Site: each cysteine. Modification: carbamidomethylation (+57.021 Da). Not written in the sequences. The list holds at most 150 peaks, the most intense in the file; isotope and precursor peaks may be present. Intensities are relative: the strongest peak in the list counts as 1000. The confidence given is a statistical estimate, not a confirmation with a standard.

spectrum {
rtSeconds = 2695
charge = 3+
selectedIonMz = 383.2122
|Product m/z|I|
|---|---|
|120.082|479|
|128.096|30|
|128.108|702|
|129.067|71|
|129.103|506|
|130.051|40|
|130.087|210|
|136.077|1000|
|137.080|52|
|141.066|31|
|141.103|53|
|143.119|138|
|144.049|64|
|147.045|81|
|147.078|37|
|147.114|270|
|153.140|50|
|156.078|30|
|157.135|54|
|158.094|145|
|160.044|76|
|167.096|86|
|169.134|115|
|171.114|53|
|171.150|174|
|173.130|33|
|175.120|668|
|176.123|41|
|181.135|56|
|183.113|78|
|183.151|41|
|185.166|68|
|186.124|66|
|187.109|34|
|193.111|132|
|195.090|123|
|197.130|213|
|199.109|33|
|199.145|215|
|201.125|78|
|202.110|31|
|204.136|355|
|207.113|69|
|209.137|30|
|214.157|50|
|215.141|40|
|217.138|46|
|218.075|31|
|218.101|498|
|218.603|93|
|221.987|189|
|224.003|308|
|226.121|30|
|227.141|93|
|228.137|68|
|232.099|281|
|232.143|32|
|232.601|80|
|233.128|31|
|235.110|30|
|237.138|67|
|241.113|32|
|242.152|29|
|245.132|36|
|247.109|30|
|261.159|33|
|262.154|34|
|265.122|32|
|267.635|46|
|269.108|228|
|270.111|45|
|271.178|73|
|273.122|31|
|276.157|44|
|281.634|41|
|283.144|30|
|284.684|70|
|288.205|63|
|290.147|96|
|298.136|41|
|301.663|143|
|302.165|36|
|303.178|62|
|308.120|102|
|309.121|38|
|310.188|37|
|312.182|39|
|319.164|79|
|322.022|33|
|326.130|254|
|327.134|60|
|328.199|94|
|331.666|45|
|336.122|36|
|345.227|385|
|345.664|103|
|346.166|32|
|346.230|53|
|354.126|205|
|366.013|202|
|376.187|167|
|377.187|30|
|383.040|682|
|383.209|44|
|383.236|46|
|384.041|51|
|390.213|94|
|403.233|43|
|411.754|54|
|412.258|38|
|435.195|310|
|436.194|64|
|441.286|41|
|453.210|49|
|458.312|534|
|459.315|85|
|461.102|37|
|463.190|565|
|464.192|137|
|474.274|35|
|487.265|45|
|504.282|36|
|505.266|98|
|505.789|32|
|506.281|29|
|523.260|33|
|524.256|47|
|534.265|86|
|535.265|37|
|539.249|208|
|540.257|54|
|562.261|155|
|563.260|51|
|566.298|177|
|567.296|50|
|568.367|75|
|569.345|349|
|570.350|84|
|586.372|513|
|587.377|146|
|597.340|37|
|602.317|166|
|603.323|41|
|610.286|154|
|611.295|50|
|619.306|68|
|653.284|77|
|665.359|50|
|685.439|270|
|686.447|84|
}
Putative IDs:
* HMGHVQLGLR	0.99
Mods: none
Formula: C49H82N18O12S
Mass error: +5.9 ppm
Matched intensity: 35%
Observed mass: 1146.615 Da
Residues whose order the peaks leave open: none
Ions assigned: 175.120 [y1+], 463.190 [b4+], 458.312 [y4+], 586.372 [y5+], 345.227 [y3+], 569.345 [y5-NH3+], 435.195 [a4+], 232.099 [b4++], 685.439 [y6+], 326.130 [b3+], 269.108 [b2+], 562.261 [b5+], 587.377 [y5+ isotope], 158.094 [y1-NH3+], 464.192 [b4+ isotope], 345.664 [b6++], 308.120 [b3-H2O+], 328.199 [y3-NH3+], 534.265 [a5+], 459.315 [y4+ isotope], 570.350 [y5-NH3+ isotope], 686.447 [y6+ isotope], 232.601 [b4++ isotope], 271.178 [y2-NH3+], 436.194 [a4+ isotope], 288.205 [y2+], 327.134 [b3+ isotope], 411.754 [y7++], 346.230 [y3+ isotope], 563.260 [b5+ isotope], 270.111 [b2+ isotope], 298.136 [a3+], 281.634 [b5++], 441.286 [y4-NH3+], 176.123 [y1+ isotope], 309.121 [b3-H2O+ isotope], 412.258 [int(QLGL)], 535.265 [a5+ isotope], 505.789 [y9++], 346.166 [b6++ isotope], 241.113 [a2+]

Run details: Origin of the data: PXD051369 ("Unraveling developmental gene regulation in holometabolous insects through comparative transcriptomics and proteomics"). The biological source of the sample is Bombyx mori. Sample conditions: material: whole animal; time: egg, freshly laid (white); stage: egg. Protein digestion was performed with trypsin. Instrument = Orbitrap Exploris 480; fragmentation = HCD.